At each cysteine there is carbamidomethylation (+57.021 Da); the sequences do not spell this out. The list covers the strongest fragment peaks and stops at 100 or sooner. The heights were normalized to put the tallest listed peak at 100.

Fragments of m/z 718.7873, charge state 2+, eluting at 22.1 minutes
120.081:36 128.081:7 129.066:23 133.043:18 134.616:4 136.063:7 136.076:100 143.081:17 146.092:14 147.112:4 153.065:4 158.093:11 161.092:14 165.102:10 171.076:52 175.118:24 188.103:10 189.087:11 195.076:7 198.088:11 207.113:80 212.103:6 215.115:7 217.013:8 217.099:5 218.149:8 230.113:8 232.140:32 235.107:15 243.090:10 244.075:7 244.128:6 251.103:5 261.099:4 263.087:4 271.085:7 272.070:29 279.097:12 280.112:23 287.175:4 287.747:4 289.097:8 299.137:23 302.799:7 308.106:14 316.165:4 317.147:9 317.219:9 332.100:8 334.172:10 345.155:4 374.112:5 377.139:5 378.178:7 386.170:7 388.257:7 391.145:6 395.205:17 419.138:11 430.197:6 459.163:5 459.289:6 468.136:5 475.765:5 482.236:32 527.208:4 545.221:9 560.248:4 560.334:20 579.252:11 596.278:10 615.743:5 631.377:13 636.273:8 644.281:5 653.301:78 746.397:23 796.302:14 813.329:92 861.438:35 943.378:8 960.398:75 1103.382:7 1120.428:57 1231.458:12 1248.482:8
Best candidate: STQCFCGNSYGR - almost certain
Modified residues: only the fixed ones; Monoisotopic mass: 1435.5609 Da; Mass error: -0.6 ppm; Bond coverage: 10 of 11; Measured neutral mass: 1435.560 Da; Cleavage: one end was not made by the enzyme
Annotation: y1 (175.118); y2 (232.140); y3 (395.205); y4 (482.236); y5 (596.278); y6 (653.301); y7 (813.329); y8 (960.398); y9 (1120.428); y10 (1248.482); b2 (189.087); b3 (317.147); y1-NH3 (158.093); y2-NH3 (215.115); y3-NH3 (378.178); y5-NH3 (579.252); y6-NH3 (636.273); y7-NH3 (796.302); y8-NH3 (943.378); y10-NH3 (1231.458); y10-H2O^2+ (615.743); b2-H2O (171.076); b3-H2O (299.137); b4-H2O (459.163); a2 (161.092); internal TQ-H2O (212.103); internal TQ (230.113); internal SY (251.103); internal QC-CO (261.099); internal CF-CO (280.112); internal QC (289.097); internal CF (308.106); internal CGN (332.100); internal CFC (468.136); immonium F (120.081); immonium C(cam) (133.043); immonium Y (136.076)

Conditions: Enzymatic digestion was performed using trypsin. MS instrument: Q Exactive HF.